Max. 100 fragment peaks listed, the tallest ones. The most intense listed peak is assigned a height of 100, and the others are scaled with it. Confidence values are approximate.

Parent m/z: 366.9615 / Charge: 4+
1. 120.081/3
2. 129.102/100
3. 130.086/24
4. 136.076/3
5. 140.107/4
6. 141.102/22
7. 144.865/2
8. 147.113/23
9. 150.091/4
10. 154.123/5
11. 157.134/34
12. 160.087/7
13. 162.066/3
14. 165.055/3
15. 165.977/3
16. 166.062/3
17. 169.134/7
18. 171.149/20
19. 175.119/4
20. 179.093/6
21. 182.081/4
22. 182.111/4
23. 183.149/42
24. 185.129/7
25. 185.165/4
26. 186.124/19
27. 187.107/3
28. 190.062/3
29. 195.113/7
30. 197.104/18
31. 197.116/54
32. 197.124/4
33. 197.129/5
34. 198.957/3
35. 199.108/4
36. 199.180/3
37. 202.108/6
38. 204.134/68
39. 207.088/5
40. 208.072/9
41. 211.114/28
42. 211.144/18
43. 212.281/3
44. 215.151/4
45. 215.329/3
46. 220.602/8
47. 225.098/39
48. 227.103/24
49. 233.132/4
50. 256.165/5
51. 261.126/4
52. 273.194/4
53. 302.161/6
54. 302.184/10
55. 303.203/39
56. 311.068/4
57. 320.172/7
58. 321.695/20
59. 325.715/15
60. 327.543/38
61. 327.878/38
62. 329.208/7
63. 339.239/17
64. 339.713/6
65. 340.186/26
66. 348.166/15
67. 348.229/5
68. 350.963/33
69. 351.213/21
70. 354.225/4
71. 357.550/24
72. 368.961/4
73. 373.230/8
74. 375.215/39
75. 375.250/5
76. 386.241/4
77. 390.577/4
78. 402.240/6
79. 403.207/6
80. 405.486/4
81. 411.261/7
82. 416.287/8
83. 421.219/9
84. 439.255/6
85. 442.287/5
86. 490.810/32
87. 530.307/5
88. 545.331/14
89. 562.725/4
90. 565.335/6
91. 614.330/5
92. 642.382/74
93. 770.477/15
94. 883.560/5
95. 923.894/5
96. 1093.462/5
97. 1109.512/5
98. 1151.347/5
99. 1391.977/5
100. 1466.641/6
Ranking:
* M(ox)LSHPLKPELVGK: confident, 99%
PTMs: oxidation on M1 | Elemental formula: C66H113N17O18S | Precursor error: -0.1 ppm | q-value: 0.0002 | From protein: Histidine kinase (THSYN_07935, A0A2K8U5M2) | Precursor neutral mass: 1463.817 Da
What each peak is:
147.113  y(1)+
204.134  y(2)+
303.203  y(3)+
416.287  y(4)+
545.331  y(5)+
642.382  y(6)+
321.695  y(6)++
770.477  y(7)+
883.560  y(8)+
442.287  y(8)++
490.810  y(9)++
327.543  y(9)+++
373.230  y(10)+++
402.240  y(11)+++
261.126  b(2)+
129.102  y(1)-H2O+
130.086  y(1)-NH3+
186.124  y(2)-H2O+
187.107  y(2)-NH3+
197.129  b(2)-CH4SO+
421.219  b(4)-CH4SO+
233.132  a(2)+
350.963  precursor-CH4SO++++
339.239  PLK internal
340.186  PEL internal
439.255  PELV internal
565.335  PLKPE internal
327.878  y(9)+++ isotope
351.213  precursor-CH4SO++++ isotope

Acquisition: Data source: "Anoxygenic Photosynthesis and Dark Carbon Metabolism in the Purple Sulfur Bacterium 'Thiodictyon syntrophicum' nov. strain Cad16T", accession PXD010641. Species: Candidatus Thiodictyon syntrophicum str. Cad16. Conditions of this sample: strain: Cad16T; genome: GCA_002813775.1; material: cells from in situ dialysis bag culture; medium: autotrophic Pfennig's medium II; setting: Lake Cadagno chemocline, in situ. The sample was digested using trypsin. Acquisition details: instrument Q Exactive, fragmentation HCD.